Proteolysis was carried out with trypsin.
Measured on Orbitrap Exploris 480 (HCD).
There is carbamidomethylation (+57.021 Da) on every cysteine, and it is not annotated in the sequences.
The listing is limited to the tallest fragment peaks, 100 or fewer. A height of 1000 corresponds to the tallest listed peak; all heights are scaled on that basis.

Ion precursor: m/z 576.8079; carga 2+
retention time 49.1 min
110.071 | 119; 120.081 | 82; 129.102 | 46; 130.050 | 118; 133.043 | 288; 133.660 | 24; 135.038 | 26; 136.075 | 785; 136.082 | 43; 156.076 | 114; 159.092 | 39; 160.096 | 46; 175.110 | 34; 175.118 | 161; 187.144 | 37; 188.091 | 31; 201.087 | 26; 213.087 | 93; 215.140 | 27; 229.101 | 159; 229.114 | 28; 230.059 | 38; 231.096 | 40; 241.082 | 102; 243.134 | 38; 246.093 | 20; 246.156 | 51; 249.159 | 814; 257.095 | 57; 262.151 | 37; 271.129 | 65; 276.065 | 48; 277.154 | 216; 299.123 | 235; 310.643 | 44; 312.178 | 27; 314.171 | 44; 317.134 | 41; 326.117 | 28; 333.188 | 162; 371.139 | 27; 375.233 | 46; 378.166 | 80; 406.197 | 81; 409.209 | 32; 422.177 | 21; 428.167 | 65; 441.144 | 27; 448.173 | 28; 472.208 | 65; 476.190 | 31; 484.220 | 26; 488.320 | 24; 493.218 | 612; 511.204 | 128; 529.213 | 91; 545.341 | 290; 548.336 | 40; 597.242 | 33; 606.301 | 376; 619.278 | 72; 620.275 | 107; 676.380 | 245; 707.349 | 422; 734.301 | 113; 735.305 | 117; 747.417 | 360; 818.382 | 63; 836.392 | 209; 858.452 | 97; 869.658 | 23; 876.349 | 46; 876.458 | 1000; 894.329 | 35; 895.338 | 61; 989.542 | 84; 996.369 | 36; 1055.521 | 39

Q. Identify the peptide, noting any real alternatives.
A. YIEAMGIISR (confidence 0.99)

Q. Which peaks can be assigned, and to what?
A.
| m/z | ion |
|---|---|
| 136.08 | immonium Y |
| 175.12 | y1 |
| 201.09 | int. EA |
| 215.14 | int. IE-CO |
| 243.13 | int. IE |
| 249.16 | a2 |
| 262.15 | y2 |
| 277.15 | b2 |
| 314.17 | int. IEA |
| 375.23 | y3 |
| 406.20 | b3 |
| 488.32 | y4 |
| 545.34 | y5 |
| 676.38 | y6 |
| 747.42 | y7 |
| 858.45 | y8-H2O |
| 876.46 | y8 |
| 989.54 | y9 |

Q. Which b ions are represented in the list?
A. b2 and b3.

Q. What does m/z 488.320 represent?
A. m/z 488.320 is due to y4, that is, the last 4 residues (IISR), charge 1+.